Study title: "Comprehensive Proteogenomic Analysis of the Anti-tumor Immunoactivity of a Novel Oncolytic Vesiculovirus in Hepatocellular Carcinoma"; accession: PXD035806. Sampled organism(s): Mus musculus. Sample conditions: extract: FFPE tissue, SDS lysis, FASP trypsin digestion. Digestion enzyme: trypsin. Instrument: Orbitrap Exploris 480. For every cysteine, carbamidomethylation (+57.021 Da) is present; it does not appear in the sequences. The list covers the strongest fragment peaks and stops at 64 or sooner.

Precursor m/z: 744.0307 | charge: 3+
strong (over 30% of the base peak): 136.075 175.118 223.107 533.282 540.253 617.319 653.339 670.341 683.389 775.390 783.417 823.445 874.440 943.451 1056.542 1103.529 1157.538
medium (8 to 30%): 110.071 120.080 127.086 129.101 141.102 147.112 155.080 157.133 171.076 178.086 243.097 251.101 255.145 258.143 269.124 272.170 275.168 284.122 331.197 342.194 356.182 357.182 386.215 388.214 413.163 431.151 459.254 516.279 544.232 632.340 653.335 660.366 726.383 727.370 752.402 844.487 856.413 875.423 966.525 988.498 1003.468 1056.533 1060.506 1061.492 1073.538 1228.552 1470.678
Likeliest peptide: YSPAYAHLVAPGEEGATGAGPSK (99%)
Molecular formula: C99H148N26O33 | Calculated monoisotopic mass: 2229.0702 Da | Error: +0.0 ppm | Intensity explained: 39% | Bonds covered: 9 of 22 | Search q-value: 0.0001 | Observed mass: 2229.070 Da
Marked peaks: 1157.54 y13, 136.08 Imm-Y, 670.34 y8-H2O, 223.11 a2, 653.34 internal PAYAHL, 540.25 internal PAYAH, 617.32 y7, 110.07 Imm-H, 129.10 y1-H2O, 388.21 y4, 516.28 y6, 147.11 y1, 284.12 internal PGE, 1003.47 y11, 331.20 y3, 727.37 y9-H2O, 856.41 y10-H2O, 1073.54 b10, 251.10 b2, 459.25 y5, 413.16 internal PGEE
Looks chimeric with: DSNNLCLHFNPR, 2+, precursor 743.85. Ions: 175.12 y1, 272.17 y2, 386.22 y3, 431.15 b4, 533.28 y4, 544.23 b5, 783.42 y6, 943.45 y7, 1056.53 y8